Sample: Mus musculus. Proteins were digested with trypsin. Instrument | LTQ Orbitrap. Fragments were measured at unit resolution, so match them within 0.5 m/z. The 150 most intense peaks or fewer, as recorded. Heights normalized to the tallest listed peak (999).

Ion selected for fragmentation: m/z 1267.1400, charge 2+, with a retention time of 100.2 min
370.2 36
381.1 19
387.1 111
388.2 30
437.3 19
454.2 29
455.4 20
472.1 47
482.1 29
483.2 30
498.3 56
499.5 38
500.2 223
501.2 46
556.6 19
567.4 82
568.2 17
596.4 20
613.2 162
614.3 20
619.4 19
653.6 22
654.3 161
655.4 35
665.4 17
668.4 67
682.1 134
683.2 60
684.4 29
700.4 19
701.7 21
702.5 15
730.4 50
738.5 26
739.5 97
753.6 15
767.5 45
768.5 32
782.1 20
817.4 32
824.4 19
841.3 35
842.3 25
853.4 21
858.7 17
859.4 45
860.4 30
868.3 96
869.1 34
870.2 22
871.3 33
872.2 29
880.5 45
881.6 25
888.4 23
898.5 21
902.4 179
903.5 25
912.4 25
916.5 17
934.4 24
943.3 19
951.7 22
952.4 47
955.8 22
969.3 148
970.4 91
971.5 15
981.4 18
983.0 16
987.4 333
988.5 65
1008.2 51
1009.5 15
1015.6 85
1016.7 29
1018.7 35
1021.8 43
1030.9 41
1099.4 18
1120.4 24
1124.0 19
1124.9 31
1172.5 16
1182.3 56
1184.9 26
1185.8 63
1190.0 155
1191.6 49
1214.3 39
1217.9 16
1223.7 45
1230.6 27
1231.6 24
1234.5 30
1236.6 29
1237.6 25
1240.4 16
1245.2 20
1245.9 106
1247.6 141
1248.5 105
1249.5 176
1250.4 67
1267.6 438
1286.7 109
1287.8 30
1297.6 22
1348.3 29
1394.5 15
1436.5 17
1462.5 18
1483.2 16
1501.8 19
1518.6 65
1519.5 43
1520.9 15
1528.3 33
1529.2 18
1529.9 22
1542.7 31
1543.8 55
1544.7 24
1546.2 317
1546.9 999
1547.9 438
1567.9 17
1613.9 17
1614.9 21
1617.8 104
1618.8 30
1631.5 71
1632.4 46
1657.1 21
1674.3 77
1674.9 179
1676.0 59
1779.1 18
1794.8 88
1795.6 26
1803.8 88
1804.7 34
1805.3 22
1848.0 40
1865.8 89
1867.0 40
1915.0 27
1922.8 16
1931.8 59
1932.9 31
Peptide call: AVDGMQQEGAPYTGILYAGIMLTK(+6) - 99%
Molecular formula: C106[13C]6H179N27O35S2
Calculated monoisotopic mass: 2532.2700 Da
Mass error: -1.8 ppm
Explained intensity: 45%
Backbone bonds with an ion: 12 of 23
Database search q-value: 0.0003
Organism: Mus musculus
Order not fixed by the main ion series: A1-Q6, P11-Y12, G14-I15, G19-I20, M21-K24
Fragment matches: 1546.9 (y14), 1547.9 (y14 isotope), 987.4 (b10), 902.4 (y8), 1674.9 (y16), 969.3 (b10-H2O), 1247.6 (b12), 1286.7 (y12), 1248.5 (b12 isotope), 1617.8 (y15), 739.5 (y7), 1865.8 (b18), 1803.8 (y17), 1794.8 (b17), 1015.6 (y9), 668.4 (y6), 1518.6 (b15), 988.5 (b10 isotope), 1185.8 (y11), 1676.0 (y16 isotope), 1931.8 (y18), 498.3 (y4), 730.4 (b7), 859.4 (b8), 1519.5 (b15 isotope), 1867.0 (b18 isotope), 841.3 (b8-H2O), 1804.7 (y17 isotope), 1932.9 (y18 isotope), 860.4 (b8 isotope), 1618.8 (y15 isotope), 1287.8 (y12 isotope), 1016.7 (y9 isotope), 1915.0 (y18-NH3), 1795.6 (b17 isotope), 903.5 (y8 isotope), 888.4 (a9), 898.5 (b9-H2O)